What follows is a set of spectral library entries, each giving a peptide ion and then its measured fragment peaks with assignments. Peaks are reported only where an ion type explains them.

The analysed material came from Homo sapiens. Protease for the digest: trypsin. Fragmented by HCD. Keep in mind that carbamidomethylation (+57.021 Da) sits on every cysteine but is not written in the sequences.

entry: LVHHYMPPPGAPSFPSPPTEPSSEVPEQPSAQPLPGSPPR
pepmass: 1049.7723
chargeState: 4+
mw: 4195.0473
mz: [157.097, 167.082, 183.149, 185.093, 199.108, 211.144, 227.103, 238.119, 256.130, 305.670, 355.162, 369.225, 384.189, 401.168, 410.736, 420.223, 425.205, 465.761, 500.234, 513.278, 565.283, 594.328, 600.808, 601.304, 602.329, 609.289, 610.334, 650.347, 657.349, 666.356, 683.843, 723.416, 753.387, 757.375, 757.874, 766.378, 770.893, 779.407, 781.382, 820.469, 858.423, 878.440, 931.502, 948.525, 1019.569, 1070.526, 1106.595, 1186.627, 1200.599, 1203.651, 1241.112, 1270.606, 1320.140, 1331.722, 1497.200, 1497.714, 1513.758, 1531.755, 1557.806, 1558.822, 1697.838, 1698.848, 1715.832]
rel: [30, 46, 50, 69, 56, 37, 158, 40, 33, 216, 457, 231, 240, 41, 51, 36, 55, 41, 42, 43, 18, 55, 57, 60, 257, 42, 555, 72, 60, 29, 27, 36, 30, 40, 43, 35, 48, 232, 368, 999, 32, 44, 44, 175, 57, 120, 57, 30, 231, 539, 30, 90, 220, 32, 49, 119, 17, 88, 106, 126, 33, 37, 48]
ion: ["internal PS-CO", "internal PS-H2O", "internal PL-CO", "internal PS", "internal PT", "internal PL", "internal EP", "internal APS-H2O", "internal APS", "y6++", "internal PEQ", "y3", "internal QPSA", "internal EPSS", "y8++", "internal PPPGA", "internal PPTE", "y9-H2O++", "internal PSSEV", "y5", "b10++", "internal PSAQPL", "b11++", "b11++ isotope", "y12++", "internal PSPPTE", "y6", "b5", "y13-H2O++", "y13++", "b13-H2O++", "y7", "a6", "b14-H2O++", "b14-H2O++ isotope", "b14++", "y15-NH3++", "y15++", "b6", "y8", "b16++", "b7", "y9-NH3", "y9", "y10", "b20++", "y11", "y12-NH3", "b11", "y12", "y24++", "b24++", "b25++", "y13", "b28++", "b28++ isotope", "b14-H2O", "b14", "y15", "y15 isotope", "b16-H2O", "b16-H2O isotope", "b16"]
Confidence in the match: confident